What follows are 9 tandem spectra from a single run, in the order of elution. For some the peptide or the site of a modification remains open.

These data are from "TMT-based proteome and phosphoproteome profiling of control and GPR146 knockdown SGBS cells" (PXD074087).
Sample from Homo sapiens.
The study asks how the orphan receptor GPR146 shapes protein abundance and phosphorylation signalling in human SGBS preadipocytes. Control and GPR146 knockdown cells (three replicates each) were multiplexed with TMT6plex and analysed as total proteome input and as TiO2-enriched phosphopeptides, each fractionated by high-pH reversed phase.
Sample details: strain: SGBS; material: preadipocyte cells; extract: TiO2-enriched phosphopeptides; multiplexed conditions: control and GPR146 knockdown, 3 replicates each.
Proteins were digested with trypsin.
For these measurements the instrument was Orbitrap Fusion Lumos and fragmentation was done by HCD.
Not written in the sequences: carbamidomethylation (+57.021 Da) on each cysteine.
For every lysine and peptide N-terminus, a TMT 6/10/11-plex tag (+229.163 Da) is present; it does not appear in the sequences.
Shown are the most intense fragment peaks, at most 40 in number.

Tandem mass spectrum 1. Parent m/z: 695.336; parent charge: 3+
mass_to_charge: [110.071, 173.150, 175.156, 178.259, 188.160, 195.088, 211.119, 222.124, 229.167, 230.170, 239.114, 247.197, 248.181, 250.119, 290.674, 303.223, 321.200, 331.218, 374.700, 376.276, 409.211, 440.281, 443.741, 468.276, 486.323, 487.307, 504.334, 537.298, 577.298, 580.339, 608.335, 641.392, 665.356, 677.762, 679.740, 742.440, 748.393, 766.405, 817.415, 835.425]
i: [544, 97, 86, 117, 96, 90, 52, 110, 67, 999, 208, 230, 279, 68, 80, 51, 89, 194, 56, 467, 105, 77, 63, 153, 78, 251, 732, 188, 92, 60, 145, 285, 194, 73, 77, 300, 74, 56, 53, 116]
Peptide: THS[Phospho]AGTS[Phospho]PTITHQK, probability 65% / THSAGT[Phospho]S[Phospho]PTITHQK, probability 15% / THS[Phospho]AGTSPT[Phospho]ITHQK, probability 15%
Matched peaks, assuming the first:
m/z 376.276: y1 +K
m/z 504.334: y2 +Q
m/z 641.392: y3 +H
m/z 321.200: y3²⁺
m/z 742.440: y4 +T
m/z 331.218: b1 +T
m/z 468.276: b2 +H
m/z 486.323: y2-H2O
m/z 487.307: y2-NH3
m/z 537.298: b3-H3PO4
m/z 608.335: b4-H3PO4
m/z 665.356: b5-H3PO4
m/z 766.405: b6-H3PO4
m/z 303.223: a1
m/z 440.281: a2
m/z 211.119: internal TH-CO
m/z 239.114: internal TH
m/z 110.071: imm H
m/z 230.170: cleaved tag

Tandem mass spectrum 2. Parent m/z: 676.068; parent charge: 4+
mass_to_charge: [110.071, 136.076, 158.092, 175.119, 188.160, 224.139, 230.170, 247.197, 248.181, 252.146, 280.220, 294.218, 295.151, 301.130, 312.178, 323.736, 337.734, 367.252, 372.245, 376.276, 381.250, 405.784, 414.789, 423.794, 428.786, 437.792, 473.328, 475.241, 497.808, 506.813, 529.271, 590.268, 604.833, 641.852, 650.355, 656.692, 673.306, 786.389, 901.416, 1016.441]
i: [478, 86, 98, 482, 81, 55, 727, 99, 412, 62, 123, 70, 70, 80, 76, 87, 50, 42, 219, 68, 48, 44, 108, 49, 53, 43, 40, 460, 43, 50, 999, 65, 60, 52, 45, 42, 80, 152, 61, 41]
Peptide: KSS[Phospho]ISSIS[Phospho]GRDDLM[Oxidation]DYHR, probability 20% / KSS[Phospho]IS[Phospho]SISGRDDLM[Oxidation]DYHR, probability 20% / KSS[Phospho]ISS[Phospho]ISGRDDLM[Oxidation]DYHR, probability 20% / KSSIS[Phospho]SIS[Phospho]GRDDLM[Oxidation]DYHR, probability 5%
Matched peaks, assuming the first:
m/z 175.119: y1 +R
m/z 312.178: y2 +H
m/z 475.241: y3 +Y
m/z 590.268: y4 +D
m/z 294.218: b1²⁺ +K
m/z 337.734: b2²⁺ +S
m/z 158.092: y1-NH3
m/z 295.151: y2-NH3
m/z 673.306: y5-CH4SO
m/z 786.389: y6-CH4SO
m/z 901.416: y7-CH4SO
m/z 1016.441: y8-CH4SO
m/z 372.245: b3-H3PO4²⁺
m/z 428.786: b4-H3PO4²⁺
m/z 110.071: imm H
m/z 136.076: imm Y
m/z 230.170: cleaved tag

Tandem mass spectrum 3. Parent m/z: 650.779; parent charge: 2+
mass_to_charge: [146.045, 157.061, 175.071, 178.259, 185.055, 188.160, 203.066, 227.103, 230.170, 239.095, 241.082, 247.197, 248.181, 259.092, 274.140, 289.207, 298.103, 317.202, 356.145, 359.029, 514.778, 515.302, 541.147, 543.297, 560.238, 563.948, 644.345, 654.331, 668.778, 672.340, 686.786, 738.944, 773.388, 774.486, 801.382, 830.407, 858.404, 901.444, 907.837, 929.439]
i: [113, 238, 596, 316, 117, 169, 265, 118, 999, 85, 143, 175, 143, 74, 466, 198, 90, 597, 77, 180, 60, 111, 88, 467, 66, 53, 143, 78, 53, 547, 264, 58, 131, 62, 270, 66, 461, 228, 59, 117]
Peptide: SPEEEGAVS[Phospho]S, probability 85% / SPEEEGAVSS[Phospho], probability 15%
Matched peaks, assuming the first:
m/z 317.202: b1 +S
m/z 543.297: b3 +PE
m/z 672.340: b4 +E
m/z 801.382: b5 +E
m/z 858.404: b6 +G
m/z 929.439: b7 +A
m/z 175.071: y2-H3PO4
m/z 274.140: y3-H3PO4
m/z 654.331: b4-H2O
m/z 289.207: a1
m/z 515.302: a3
m/z 644.345: a4
m/z 773.388: a5
m/z 830.407: a6
m/z 901.444: a7
m/z 227.103: internal PE
m/z 241.082: internal EE-H2O
m/z 259.092: internal EE
m/z 356.145: internal PEE
m/z 230.170: cleaved tag

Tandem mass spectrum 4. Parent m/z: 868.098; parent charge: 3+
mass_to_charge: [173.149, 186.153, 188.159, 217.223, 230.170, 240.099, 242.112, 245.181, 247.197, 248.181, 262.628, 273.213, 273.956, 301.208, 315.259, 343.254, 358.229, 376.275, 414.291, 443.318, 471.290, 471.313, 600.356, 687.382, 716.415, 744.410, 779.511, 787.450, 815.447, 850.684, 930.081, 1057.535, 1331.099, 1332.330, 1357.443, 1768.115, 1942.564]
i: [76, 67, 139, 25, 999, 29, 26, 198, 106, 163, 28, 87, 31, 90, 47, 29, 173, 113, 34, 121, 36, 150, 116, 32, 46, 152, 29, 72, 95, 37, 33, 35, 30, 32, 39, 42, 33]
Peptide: AGLESGAEPGDGDS[Phospho]DTTKK, probability 50% / AGLESGAEPGDGDSDT[Phospho]TKK, probability 25% / AGLESGAEPGDGDSDTT[Phospho]KK, probability 15%
Matched peaks, assuming the first:
m/z 376.275: y1 +K
m/z 301.208: b1 +A
m/z 358.229: b2 +G
m/z 471.313: b3 +L
m/z 600.356: b4 +E
m/z 687.382: b5 +S
m/z 744.410: b6 +G
m/z 815.447: b7 +A
m/z 273.213: a1
m/z 443.318: a3
m/z 716.415: a6
m/z 787.450: a7
m/z 230.170: cleaved tag

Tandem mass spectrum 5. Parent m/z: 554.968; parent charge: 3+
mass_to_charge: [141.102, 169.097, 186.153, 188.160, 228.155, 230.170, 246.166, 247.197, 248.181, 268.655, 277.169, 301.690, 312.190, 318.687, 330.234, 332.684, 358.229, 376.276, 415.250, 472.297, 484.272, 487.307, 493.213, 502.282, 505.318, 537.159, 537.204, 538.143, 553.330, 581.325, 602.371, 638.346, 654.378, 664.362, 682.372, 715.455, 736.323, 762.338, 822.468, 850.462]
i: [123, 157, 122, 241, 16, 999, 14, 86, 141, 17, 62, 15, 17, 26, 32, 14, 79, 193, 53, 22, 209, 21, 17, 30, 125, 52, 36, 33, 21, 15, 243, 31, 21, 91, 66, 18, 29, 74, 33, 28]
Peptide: QGS[Phospho]PTPALPEK, probability 60% / QGSPT[Phospho]PALPEK, probability 40%
Matched peaks, assuming the first:
m/z 376.276: y1 +K
m/z 505.318: y2 +E
m/z 602.371: y3 +P
m/z 301.690: y3²⁺
m/z 715.455: y4 +L
m/z 358.229: b1 +Q
m/z 415.250: b2 +G
m/z 487.307: y2-H2O
m/z 484.272: b3-H3PO4
m/z 581.325: b4-H3PO4
m/z 682.372: b5-H3PO4
m/z 762.338: b5-H2O
m/z 850.462: b7-H3PO4
m/z 330.234: a1
m/z 230.170: cleaved tag

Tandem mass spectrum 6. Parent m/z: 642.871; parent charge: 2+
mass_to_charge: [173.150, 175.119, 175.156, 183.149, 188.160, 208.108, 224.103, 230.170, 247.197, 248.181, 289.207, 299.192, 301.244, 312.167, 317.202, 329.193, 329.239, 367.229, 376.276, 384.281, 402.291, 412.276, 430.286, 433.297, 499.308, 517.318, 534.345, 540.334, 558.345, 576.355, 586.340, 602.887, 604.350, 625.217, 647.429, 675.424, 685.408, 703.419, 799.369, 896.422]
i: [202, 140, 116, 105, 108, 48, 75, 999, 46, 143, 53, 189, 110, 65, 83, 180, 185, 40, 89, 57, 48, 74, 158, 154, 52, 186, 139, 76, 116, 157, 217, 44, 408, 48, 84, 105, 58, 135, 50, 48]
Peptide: S[Phospho]LQLTGK, probability 85%
Matched peaks:
m/z 376.276: y1 +K
m/z 433.297: y2 +G
m/z 534.345: y3 +T
m/z 647.429: y4 +L
m/z 517.318: y3-NH3
m/z 412.276: b2-H3PO4
m/z 540.334: b3-H3PO4
m/z 230.170: cleaved tag

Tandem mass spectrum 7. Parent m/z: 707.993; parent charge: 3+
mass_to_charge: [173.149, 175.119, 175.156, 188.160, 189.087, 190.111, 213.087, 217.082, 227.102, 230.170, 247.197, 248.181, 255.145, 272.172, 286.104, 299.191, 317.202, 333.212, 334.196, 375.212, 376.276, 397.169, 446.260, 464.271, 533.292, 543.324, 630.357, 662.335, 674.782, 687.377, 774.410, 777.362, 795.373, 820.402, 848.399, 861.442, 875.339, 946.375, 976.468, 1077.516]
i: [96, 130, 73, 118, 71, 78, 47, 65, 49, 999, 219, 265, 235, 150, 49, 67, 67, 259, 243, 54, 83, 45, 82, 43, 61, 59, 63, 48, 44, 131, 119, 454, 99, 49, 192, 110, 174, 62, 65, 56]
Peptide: SFS[Phospho]EDAVTDSSGSGTLPR, probability 95%
Matched peaks:
m/z 175.119: y1 +R
m/z 272.172: y2 +P
m/z 543.324: y5 +GTL
m/z 630.357: y6 +S
m/z 687.377: y7 +G
m/z 774.410: y8 +S
m/z 861.442: y9 +S
m/z 976.468: y10 +D
m/z 1077.516: y11 +T
m/z 317.202: b1 +S
m/z 464.271: b2 +F
m/z 875.339: b5 +S[Phospho]ED
m/z 946.375: b6 +A
m/z 255.145: y2-NH3
m/z 446.260: b2-H2O
m/z 533.292: b3-H3PO4
m/z 662.335: b4-H3PO4
m/z 777.362: b5-H3PO4
m/z 848.399: b6-H3PO4
m/z 189.087: internal TD-CO
m/z 217.082: internal TD
m/z 230.170: cleaved tag

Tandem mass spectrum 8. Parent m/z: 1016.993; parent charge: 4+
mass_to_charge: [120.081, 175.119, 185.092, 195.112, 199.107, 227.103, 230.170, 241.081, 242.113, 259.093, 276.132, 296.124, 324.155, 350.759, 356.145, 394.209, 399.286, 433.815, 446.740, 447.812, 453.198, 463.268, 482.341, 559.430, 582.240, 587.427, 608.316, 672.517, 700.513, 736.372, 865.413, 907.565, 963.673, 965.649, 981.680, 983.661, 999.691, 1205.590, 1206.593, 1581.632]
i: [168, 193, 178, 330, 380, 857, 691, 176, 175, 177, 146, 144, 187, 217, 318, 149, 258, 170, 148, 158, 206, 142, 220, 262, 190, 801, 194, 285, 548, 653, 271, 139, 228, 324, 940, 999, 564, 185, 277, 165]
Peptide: KLPPPPPQAPPEEENES[Phospho]EPEEPSGVEGAAFQSR, probability 85%
Matched peaks:
m/z 175.119: y1 +R
m/z 608.316: y5
m/z 736.372: y7 +GA
m/z 865.413: y8 +E
m/z 1205.590: y12
m/z 587.427: b1 +K
m/z 700.513: b2 +L
m/z 350.759: b2²⁺
m/z 399.286: b3²⁺ +P
m/z 447.812: b4²⁺ +P
m/z 559.430: a1
m/z 672.517: a2
m/z 242.113: internal PSG
m/z 324.155: internal PPE
m/z 356.145: internal PEE
m/z 394.209: internal PPQA
m/z 453.198: internal PPEE
m/z 582.240: internal PPEEE
m/z 120.081: imm F
m/z 230.170: cleaved tag

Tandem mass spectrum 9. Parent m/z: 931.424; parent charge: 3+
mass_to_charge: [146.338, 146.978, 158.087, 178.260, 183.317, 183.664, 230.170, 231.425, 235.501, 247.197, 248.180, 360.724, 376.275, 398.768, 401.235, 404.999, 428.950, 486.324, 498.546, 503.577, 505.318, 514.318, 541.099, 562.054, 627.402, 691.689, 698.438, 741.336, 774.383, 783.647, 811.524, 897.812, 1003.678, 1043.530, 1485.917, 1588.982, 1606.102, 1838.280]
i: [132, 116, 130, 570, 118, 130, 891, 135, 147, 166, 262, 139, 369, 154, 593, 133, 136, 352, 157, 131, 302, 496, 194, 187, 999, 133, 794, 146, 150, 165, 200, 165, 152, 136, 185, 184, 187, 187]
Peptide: NGILAIEGTGSDVDDDM[Oxidation]S[Phospho]GDEK, probability 55% / NGILAIEGT[Phospho]GSDVDDDM[Oxidation]SGDEK, probability 20% / NGILAIEGTGS[Phospho]DVDDDM[Oxidation]SGDEK, probability 15%
Matched peaks, assuming the first:
m/z 376.275: y1 +K
m/z 505.318: y2 +E
m/z 401.235: b2 +NG
m/z 514.318: b3 +I
m/z 627.402: b4 +L
m/z 698.438: b5 +A
m/z 811.524: b6 +I
m/z 486.324: a3
m/z 230.170: cleaved tag